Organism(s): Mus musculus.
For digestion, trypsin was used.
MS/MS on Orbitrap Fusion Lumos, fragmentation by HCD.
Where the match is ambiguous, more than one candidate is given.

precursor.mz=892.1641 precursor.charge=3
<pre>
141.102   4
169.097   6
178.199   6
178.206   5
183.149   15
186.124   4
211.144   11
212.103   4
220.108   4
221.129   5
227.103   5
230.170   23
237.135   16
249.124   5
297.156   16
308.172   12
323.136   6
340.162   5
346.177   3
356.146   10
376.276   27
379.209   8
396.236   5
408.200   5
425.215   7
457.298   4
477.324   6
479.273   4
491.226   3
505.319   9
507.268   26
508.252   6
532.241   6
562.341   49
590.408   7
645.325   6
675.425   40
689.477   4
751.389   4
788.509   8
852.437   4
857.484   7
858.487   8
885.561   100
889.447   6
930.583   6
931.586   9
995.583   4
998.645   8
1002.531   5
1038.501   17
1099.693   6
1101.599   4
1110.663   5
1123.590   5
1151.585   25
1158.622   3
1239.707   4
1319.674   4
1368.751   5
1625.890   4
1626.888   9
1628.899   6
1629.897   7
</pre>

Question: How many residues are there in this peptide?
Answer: Residue count: 23.

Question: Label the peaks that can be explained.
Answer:
ion	m/z
y1	376.28
y2	505.32
y3	562.34
y4	675.43
y5	788.51
y6	885.56
y7	998.65
y8	1099.69
b2	237.14
b3	308.17
b4	379.21
b5	507.27
b7	751.39
b8	852.44
b10	1038.50
b11	1151.59
b13	1319.67
a5	479.27
a11	1123.59
internal-PA-CO	141.10
internal-PA	169.10
internal-LP-CO	183.15
internal-LP	211.14
internal-FT-CO	221.13
internal-FT	249.12
internal-AQP	297.16
internal-PFT	346.18
internal-HAAQ	408.20
internal-PAQQ	425.22
internal-PFTGE	532.24
internal-PFTGEL	645.33
intact tag	230.17

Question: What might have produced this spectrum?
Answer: VHAAQPFTGELPAQQTLPILGEK[TMT6plex] - 99%

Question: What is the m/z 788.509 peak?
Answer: The signal at m/z 788.509 corresponds to y5, namely the last 5 residues (ILGEK), charge 1+.

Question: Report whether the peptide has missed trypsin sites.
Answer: No missed cleavages.

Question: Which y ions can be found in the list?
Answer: y1, y2, y3, y4, y5, y6, y7 and y8.